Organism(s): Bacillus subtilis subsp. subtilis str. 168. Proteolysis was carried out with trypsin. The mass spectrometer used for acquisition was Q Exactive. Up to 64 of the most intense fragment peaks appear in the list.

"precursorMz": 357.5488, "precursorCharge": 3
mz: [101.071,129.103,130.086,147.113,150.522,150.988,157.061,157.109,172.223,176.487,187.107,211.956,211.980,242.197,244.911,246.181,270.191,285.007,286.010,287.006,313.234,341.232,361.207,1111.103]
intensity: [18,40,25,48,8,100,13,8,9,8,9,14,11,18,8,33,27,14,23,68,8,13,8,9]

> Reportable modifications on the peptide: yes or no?
No, none to report.

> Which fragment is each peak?
147.113,y1 +K
246.181,y2 +V
361.207,y3 +D
270.191,b2 +RL
341.232,b3 +A
129.103,y1-H2O
130.086,y1-NH3
242.197,a2
313.234,a3
101.071,Imm-Q

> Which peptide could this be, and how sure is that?
RLAQQIDVK
Probability correct: 99%